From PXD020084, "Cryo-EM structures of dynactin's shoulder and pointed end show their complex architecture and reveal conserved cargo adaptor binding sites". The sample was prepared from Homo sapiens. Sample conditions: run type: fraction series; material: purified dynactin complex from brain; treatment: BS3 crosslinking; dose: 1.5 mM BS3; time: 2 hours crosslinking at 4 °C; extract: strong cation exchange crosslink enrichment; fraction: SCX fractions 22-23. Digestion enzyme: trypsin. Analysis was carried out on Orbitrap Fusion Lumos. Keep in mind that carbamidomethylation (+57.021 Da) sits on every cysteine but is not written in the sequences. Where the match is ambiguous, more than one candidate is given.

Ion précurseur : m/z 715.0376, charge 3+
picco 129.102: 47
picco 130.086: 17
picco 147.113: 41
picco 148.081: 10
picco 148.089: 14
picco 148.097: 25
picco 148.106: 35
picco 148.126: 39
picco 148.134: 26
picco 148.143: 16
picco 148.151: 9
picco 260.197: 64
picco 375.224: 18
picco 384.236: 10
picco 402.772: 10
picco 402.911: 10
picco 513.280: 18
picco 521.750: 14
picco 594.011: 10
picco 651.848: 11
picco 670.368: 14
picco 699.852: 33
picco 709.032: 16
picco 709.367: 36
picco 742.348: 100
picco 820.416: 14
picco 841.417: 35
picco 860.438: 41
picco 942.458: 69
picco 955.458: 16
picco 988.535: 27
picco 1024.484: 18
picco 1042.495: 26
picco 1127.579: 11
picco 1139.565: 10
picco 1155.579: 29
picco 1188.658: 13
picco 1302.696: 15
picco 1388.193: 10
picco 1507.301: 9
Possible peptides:
1. RNLENDVNSLKDQLEDLK (high, 99%)
Modified residues: none | Theoretical neutral mass: 2142.0917 Da | Precursor mass error: -0.3 ppm | Matched intensity: 75% | Cleavages seen: 13 of 17 | Source protein: Rho-associated protein kinase 2 (ROCK2, O75116) | Location: 527-544 | Neutral mass: 2142.091 Da
Annotation:
- 129.102: y1-H2O
- 130.086: y1-NH3
- 147.113: y1
- 260.197: y2
- 375.224: y3
- 384.236: b3
- 513.280: b4
- 521.750: b9 2+
- 651.848: y11 2+
- 699.852: b12 2+
- 709.032: prec-H2O 3+
- 709.367: prec-NH3 3+
- 742.348: b6
- 820.416: b14 2+
- 841.417: b7
- 860.438: y7
- 942.458: b16 2+
- 955.458: b8
- 988.535: y8
- 1024.484: b9-H2O
- 1042.495: b9
- 1127.579: a10
- 1155.579: b10
- 1188.658: y10
- 1302.696: y11